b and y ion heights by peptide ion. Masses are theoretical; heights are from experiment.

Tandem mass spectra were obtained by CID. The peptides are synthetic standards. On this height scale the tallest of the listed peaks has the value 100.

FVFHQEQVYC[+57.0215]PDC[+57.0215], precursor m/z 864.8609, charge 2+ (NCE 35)
(294.08, 7) = y2
(391.13, 85) = y3
(551.16, 83) = y4
(589.79, 2) = b9²⁺
(659.33, 2) = b5
(669.80, 3) = b10²⁺
(714.22, 47) = y5
(718.33, 2) = b11²⁺
(741.79, 3) = y11²⁺
(775.84, 8) = b12²⁺
(788.37, 7) = b6
(791.33, 3) = y12²⁺
(813.29, 14) = y6
(916.43, 12) = b7
(941.35, 4) = y7
(1015.50, 65) = b8
(1070.39, 1) = y8
(1178.56, 100) = b9
(1338.59, 97) = b10
(1550.67, 3) = b12

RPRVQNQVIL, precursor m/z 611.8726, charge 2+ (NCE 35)
(245.19, 5) = y2
(254.16, 13) = b2
(319.20, 4) = b5²⁺
(344.25, 5) = y3
(376.22, 7) = b6²⁺
(410.26, 11) = b3
(440.25, 45) = b7²⁺
(472.31, 6) = y4
(485.30, 1) = y8²⁺
(489.78, 92) = b8²⁺
(509.33, 5) = b4
(533.82, 5) = y9²⁺
(546.33, 100) = b9²⁺
(586.36, 72) = y5
(637.39, 1) = b5
(714.41, 1) = y6
(751.43, 1) = b6
(969.58, 11) = y8
(978.56, 4) = b8
(1066.64, 14) = y9
(1091.64, 2) = b9

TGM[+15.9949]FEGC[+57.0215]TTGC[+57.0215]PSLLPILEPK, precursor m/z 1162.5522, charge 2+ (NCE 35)
(373.21, 2) = y3
(453.18, 7) = b4
(486.29, 6) = y4
(582.22, 4) = b5
(696.43, 90) = y6
(799.27, 4) = b7
(809.51, 28) = y7
(900.32, 3) = b8
(922.60, 5) = y8
(936.47, 1) = y17²⁺
(1001.37, 6) = b9
(1009.63, 7) = y9
(1058.39, 3) = b10
(1083.52, 4) = y19²⁺
(1106.68, 100) = y10
(1218.42, 20) = b11
(1266.71, 18) = y11
(1323.73, 46) = y12
(1402.51, 2) = b13
(1424.78, 21) = y13
(1515.59, 12) = b14
(1525.83, 20) = y14
(1628.68, 55) = b15
(1685.86, 7) = y15
(1742.88, 21) = y16
(1838.81, 7) = b17
(1871.92, 4) = y17
(1951.90, 10) = b18

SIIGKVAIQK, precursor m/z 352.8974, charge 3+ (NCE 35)
(201.12, 35) = b2
(275.17, 2) = y2
(279.68, 1) = y5²⁺
(314.21, 3) = b3
(335.22, 4) = b7²⁺
(343.73, 6) = y6²⁺
(372.24, 21) = y7²⁺
(388.26, 2) = y3
(428.78, 100) = y8²⁺
(459.29, 2) = y4
(485.33, 1) = y9²⁺

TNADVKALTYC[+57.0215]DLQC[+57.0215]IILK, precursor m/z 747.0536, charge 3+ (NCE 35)
(216.10, 4) = b2
(260.20, 11) = y2
(287.14, 3) = b3
(323.70, 2) = y5²⁺
(373.28, 15) = y3
(387.73, 3) = y6²⁺
(402.16, 5) = b4
(407.23, 2) = b8²⁺
(444.27, 4) = y7²⁺
(457.75, 2) = b9²⁺
(486.36, 11) = y4
(501.23, 13) = b5
(539.28, 3) = b10²⁺
(581.80, 22) = y9²⁺
(619.30, 13) = b11²⁺
(629.33, 7) = b6
(646.40, 41) = y5
(663.33, 27) = y10²⁺
(676.81, 33) = b12²⁺
(700.36, 4) = b7
(713.86, 27) = y11²⁺
(733.35, 25) = b13²⁺
(770.40, 4) = y12²⁺
(774.45, 41) = y6
(797.38, 21) = b14²⁺
(805.92, 3) = y13²⁺
(813.45, 20) = b8
(869.97, 14) = y14²⁺
(877.40, 14) = b15²⁺
(887.54, 16) = y7
(914.49, 13) = b9
(919.50, 21) = y15²⁺
(933.94, 27) = b16²⁺
(977.01, 48) = y16²⁺
(990.48, 44) = b17²⁺
(1002.57, 30) = y8
(1012.53, 100) = y17²⁺
(1047.02, 47) = b18²⁺
(1069.55, 3) = y18²⁺
(1077.56, 15) = b10
(1162.60, 16) = y9
(1237.59, 3) = b11
(1325.66, 2) = y10
(1352.62, 4) = b12
(1426.71, 2) = y11
(1465.70, 2) = b13

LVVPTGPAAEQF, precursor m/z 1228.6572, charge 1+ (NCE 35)
(662.31, 5) = y6
(719.34, 8) = y7
(735.44, 2) = b8
(806.48, 6) = b9
(917.44, 100) = y9
(935.52, 9) = b10
(1016.50, 27) = y10
(1063.58, 14) = b11
(1115.57, 1) = y11

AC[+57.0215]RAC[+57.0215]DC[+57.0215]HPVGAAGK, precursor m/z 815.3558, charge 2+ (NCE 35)
(275.17, 2) = y3
(300.18, 2) = y7²⁺
(346.21, 2) = y4
(388.18, 6) = b3
(403.23, 16) = y5
(459.21, 2) = b4
(502.30, 6) = y6
(516.18, 9) = b8²⁺
(564.71, 6) = b9²⁺
(599.35, 54) = y7
(614.24, 10) = b10²⁺
(619.24, 3) = b5
(621.77, 17) = y12²⁺
(642.76, 16) = b11²⁺
(678.27, 32) = b12²⁺
(699.82, 6) = y13²⁺
(713.79, 37) = b13²⁺
(734.27, 100) = b6
(736.41, 9) = y8
(742.30, 29) = b14²⁺
(779.84, 4) = y14²⁺
(894.30, 9) = b7
(896.44, 48) = y9
(1011.47, 2) = y10
(1031.36, 70) = b8
(1171.50, 2) = y11
(1227.48, 21) = b10
(1242.54, 10) = y12
(1284.50, 4) = b11
(1355.54, 6) = b12
(1426.58, 2) = b13
(1483.60, 1) = b14

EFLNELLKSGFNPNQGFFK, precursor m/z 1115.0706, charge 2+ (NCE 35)
(390.20, 2) = b3
(441.25, 5) = y3
(498.27, 11) = y4
(504.25, 4) = b4
(537.80, 1) = b9²⁺
(566.31, 1) = b10²⁺
(626.33, 5) = y5
(633.29, 6) = b5
(685.85, 3) = y12²⁺
(740.37, 4) = y6
(742.39, 2) = y13²⁺
(745.39, 3) = b13²⁺
(746.37, 12) = b6
(798.93, 8) = y14²⁺
(802.41, 2) = b14²⁺
(837.43, 69) = y7
(859.46, 14) = b7
(863.45, 5) = y15²⁺
(894.95, 1) = b16²⁺
(920.47, 12) = y16²⁺
(951.47, 28) = y8
(968.48, 5) = b17²⁺
(977.02, 12) = y17²⁺
(987.55, 5) = b8
(1042.02, 3) = b18²⁺
(1050.55, 12) = y18²⁺
(1074.58, 22) = b9
(1098.54, 39) = y9
(1131.60, 3) = b10
(1155.56, 48) = y10
(1242.59, 100) = y11
(1278.67, 7) = b11
(1370.69, 53) = y12
(1392.72, 23) = b12
(1483.77, 26) = y13
(1596.85, 9) = y14
(1603.81, 5) = b14
(1725.90, 3) = y15
(1731.87, 4) = b15
(1839.94, 1) = y16
(1935.96, 2) = b17

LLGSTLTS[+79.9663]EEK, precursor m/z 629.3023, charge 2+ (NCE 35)
(227.18, 23) = b2
(276.16, 5) = y2
(284.20, 24) = b3
(371.23, 10) = b4
(393.67, 2) = y6²⁺
(405.20, 3) = y3
(444.19, 4) = y7²⁺
(472.28, 10) = b5
(516.22, 8) = y9²⁺
(572.20, 69) = y4
(572.76, 31) = y10²⁺
(585.36, 20) = b6
(673.24, 15) = y5
(686.41, 6) = b7
(786.33, 21) = y6
(853.41, 2) = b8
(887.38, 18) = y7
(974.41, 7) = y8
(982.45, 4) = b9
(1031.43, 100) = y9
(1111.49, 5) = b10
(1144.51, 2) = y10

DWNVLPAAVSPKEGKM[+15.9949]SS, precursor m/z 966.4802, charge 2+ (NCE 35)
(302.11, 5) = b2
(416.16, 10) = b3
(468.21, 1) = y4
(515.22, 19) = b4
(525.23, 2) = y5
(628.31, 15) = b5
(652.83, 7) = y13²⁺
(654.28, 2) = y6
(709.37, 7) = y14²⁺
(758.91, 3) = y15²⁺
(782.37, 4) = y7
(796.40, 2) = b7
(815.93, 6) = y16²⁺
(867.44, 4) = b8
(870.44, 4) = b16²⁺
(879.42, 12) = y8
(908.97, 14) = y17²⁺
(913.96, 8) = b17²⁺
(1053.54, 3) = b10
(1065.52, 8) = y10
(1136.56, 6) = y11
(1207.60, 3) = y12
(1304.65, 100) = y13
(1407.73, 3) = b13
(1417.74, 13) = y14
(1592.84, 2) = b15

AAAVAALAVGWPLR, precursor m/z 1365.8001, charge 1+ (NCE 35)
(385.26, 18) = y3
(455.26, 24) = b6
(568.35, 94) = b7
(571.34, 26) = y4
(628.36, 29) = y5
(639.38, 100) = b8
(727.42, 26) = y6
(738.45, 50) = b9
(795.47, 95) = b10
(798.46, 27) = y7
(911.55, 24) = y8
(981.55, 83) = b11
(982.58, 56) = y9
(1053.62, 44) = y10
(1078.60, 21) = b12
(1152.69, 45) = y11
(1191.69, 21) = b13
(1223.73, 44) = y12
(1294.76, 26) = y13